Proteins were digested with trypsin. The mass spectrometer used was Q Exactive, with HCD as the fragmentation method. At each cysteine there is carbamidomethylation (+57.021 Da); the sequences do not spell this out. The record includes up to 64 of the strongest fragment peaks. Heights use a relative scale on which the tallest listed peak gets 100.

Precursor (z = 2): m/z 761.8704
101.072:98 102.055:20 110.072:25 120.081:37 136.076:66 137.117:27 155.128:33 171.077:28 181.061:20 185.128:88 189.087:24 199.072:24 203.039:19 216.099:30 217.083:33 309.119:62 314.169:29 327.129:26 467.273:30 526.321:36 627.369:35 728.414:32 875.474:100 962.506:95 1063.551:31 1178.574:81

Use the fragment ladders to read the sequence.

At charge 2+, a precursor m/z of 761.8704 gives a neutral mass of 1521.726 Da.

y ladder (C-terminus first), start = water + proton (19.018):
y1 185.128: +166.110 = R(+10.01)
y2 314.169: +129.041 = E
y4 526.321: +212.152 = a gap that fits L/I + V (order open)
y5 627.369: +101.048 = T
y6 728.414: +101.045 = T
y7 875.474: +147.060 = F
y8 962.506: +87.032 = S
y9 1063.551: +101.045 = T
y10 1178.574: +115.023 = D
Final y -> MH+: 344.16 = a stretch of undetermined residues

So far the sequence reads [344.16]DTSFTT[212.152]ER[Label:13C(6)15N(4)], with masses in place of the unread parts.

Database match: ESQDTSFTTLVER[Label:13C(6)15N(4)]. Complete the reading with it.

344.16 Da is ESQ, whose residues add up to 344.133.
212.152 Da is LV, whose residues add up to 212.152.
Peptide mass: 1521.719 Da (calculated).

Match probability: 0.99
Matched peaks: 185.128 is y1; 314.169 is y2; 526.321 is y4; 627.369 is y5; 728.414 is y6; 875.474 is y7; 962.506 is y8; 1063.551 is y9; 1178.574 is y10; 217.083 is b2; 199.072 is b2-18; 327.129 is b3-18; 102.055 is a1; 189.087 is a2; 216.099 is internal-SQ; 101.072 is immonium Q; 120.081 is immonium F